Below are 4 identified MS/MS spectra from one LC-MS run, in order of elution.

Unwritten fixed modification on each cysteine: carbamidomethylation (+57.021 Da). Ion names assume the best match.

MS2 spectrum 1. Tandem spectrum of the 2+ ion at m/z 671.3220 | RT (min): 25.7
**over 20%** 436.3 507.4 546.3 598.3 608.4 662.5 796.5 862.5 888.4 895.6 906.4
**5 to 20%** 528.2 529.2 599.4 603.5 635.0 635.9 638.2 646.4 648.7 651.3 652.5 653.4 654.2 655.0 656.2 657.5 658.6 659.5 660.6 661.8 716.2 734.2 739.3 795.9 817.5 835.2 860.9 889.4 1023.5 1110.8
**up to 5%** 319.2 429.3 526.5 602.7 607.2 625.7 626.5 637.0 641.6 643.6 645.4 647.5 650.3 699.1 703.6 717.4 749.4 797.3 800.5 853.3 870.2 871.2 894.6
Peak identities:
* 436.3 = y4
* 507.4 = y5 +A
* 608.4 = y6 +T
* 739.3 = y7 +M
* 796.5 = y8 +G
* 895.6 = y9 +V
* 1023.5 = y10 +Q
* 1110.8 = y11 +S
* 319.2 = b3 +CAS
* 546.3 = b5 +QV
* 734.2 = b7 +GM
* 835.2 = b8 +T
* 906.4 = b9 +A
* 429.3 = b4-18
* 528.2 = b5-18
* 529.2 = b5-17
* 716.2 = b7-18
* 817.5 = b8-18
* 888.4 = b9-18
* 662.5 = precursor-18^2
* 797.3 = y8 iso1
Candidates: {"CASQVGMTAPGTR[+6.0201]": 0.99}
Matched intensity: 63%
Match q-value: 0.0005
Order not fixed by the main ion series: C1-A2, P10-R13

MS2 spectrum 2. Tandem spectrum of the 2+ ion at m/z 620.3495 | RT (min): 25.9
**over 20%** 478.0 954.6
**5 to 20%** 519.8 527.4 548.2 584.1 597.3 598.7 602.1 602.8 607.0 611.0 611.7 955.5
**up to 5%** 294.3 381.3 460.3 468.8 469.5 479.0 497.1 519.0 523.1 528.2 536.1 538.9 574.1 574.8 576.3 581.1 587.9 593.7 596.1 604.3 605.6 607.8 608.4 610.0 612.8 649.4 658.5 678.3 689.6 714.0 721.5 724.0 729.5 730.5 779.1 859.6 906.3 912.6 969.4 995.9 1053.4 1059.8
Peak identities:
* 729.5 = y7
* 954.6 = y9 +PQ
* 478.0 = y9^2
* 527.4 = y10^2 +V
* 468.8 = y9-18^2
* 608.4 = b7-17
* 611.7 = precursor-18^2
* 955.5 = y9 iso1
Candidates: {"SVVPQGGPHSLR[+6.0201]": 0.98}
Matched intensity: 57%
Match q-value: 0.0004
Order not fixed by the main ion series: S1-V2, P4-Q5, G6-R12

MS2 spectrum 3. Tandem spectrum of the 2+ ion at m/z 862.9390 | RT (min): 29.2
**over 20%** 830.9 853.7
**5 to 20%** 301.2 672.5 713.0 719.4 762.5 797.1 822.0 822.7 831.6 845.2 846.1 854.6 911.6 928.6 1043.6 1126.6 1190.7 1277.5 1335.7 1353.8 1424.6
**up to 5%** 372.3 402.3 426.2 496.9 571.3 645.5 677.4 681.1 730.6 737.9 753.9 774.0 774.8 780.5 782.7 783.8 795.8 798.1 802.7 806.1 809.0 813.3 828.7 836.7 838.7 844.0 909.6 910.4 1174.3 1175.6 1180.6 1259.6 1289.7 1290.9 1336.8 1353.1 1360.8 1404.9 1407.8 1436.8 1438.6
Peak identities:
* 571.3 = y5
* 672.5 = y6 +T
* 928.6 = y8 +QQ
* 1043.6 = y9 +D
* 1190.7 = y10 +M[+15.9949]
* 1353.8 = y11 +Y
* 677.4 = y11^2
* 1424.6 = y12 +A
* 713.0 = y12^2
* 762.5 = y13^2 +V
* 806.1 = y14^2 +S
* 301.2 = b3 +NSV
* 372.3 = b4 +A
* 1438.6 = b13
* 911.6 = y8-17
* 1335.7 = y11-18
* 1407.8 = y12-17
* 797.1 = y14-18^2
* 1126.6 = a10
* 853.7 = precursor-18^2
Candidates: {"NSVAYM[+15.9949]DQQTGNLK[+6.0201]K[+6.0201]": 0.99}
Matched intensity: 36%
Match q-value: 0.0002
Order not fixed by the main ion series: G11-L13

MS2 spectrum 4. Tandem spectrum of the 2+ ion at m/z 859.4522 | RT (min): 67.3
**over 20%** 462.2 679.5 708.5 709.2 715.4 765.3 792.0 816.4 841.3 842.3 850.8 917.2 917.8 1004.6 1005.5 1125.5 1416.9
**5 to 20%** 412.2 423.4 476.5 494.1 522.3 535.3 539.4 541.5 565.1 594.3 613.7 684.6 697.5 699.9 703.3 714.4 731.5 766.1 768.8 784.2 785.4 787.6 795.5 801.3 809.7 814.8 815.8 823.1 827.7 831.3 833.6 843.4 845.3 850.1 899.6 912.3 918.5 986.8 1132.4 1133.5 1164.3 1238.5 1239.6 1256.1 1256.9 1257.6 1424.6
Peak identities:
* 462.2 = y4
* 1004.6 = y10
* 1132.4 = y11 +Q
* 708.5 = y13^2 +PW
* 765.3 = y14^2 +N
* 714.4 = b6
* 801.3 = b7 +S
* 1424.6 = b14
* 715.4 = y7-18
* 784.2 = b7-17
* 1125.5 = b11-18
* 1238.5 = b12-18
* 1239.6 = b12-17
* 850.8 = precursor-18^2
* 1005.5 = y10 iso1
Candidates: {"TSNPWQSPSGTLPALR[+6.0201]": 0.90}
Matched intensity: 40%
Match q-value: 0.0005
Order not fixed by the main ion series: T1-S2, P4-W5, P8-L12, P13-A14, L15-R16

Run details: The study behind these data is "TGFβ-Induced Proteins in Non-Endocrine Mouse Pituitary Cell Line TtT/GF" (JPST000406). Source organism: Mus musculus. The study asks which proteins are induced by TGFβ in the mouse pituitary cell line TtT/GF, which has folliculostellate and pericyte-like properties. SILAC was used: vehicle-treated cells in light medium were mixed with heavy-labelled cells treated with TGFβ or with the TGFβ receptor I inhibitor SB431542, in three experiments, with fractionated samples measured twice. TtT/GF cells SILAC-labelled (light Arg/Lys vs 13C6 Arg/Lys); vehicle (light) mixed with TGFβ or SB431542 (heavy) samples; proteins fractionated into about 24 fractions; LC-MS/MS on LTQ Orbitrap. Sample details: strain: TtT/GF; material: cultured cells; silac mix: vehicle (light) and TGFβ (heavy); fraction: fraction 20. Proteins were subjected to digestion with trypsin. Instrument = LTQ Orbitrap. Fragments were measured at unit resolution, so match them within 0.5 m/z.